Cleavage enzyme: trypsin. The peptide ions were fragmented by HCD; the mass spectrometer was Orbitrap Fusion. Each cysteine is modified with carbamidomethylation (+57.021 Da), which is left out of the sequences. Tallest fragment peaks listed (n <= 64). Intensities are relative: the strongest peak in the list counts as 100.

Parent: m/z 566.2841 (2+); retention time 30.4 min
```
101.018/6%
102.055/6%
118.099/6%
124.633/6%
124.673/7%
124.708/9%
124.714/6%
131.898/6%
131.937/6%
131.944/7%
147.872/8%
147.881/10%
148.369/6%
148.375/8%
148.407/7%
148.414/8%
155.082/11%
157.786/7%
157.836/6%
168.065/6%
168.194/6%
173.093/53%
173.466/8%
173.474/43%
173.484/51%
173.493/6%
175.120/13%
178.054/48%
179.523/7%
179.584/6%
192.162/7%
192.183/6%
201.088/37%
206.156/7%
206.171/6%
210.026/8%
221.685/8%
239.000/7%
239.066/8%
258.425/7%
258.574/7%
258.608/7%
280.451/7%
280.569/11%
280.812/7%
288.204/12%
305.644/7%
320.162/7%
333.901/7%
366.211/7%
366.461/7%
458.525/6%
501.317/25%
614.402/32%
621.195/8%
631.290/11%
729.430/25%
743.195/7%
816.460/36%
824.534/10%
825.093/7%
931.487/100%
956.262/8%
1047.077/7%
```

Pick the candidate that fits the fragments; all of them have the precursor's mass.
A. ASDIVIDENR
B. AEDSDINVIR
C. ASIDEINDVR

Select B (AEDSDINVIR).

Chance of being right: 0.99
Peak labels: 931.487 [y8] | 173.093 [a2] | 201.088 [b2] | 816.460 [y7] | 614.402 [y5] | 501.317 [y4] | 729.430 [y6] | 175.120 [y1] | 288.204 [y2] | 102.055 [Imm-E]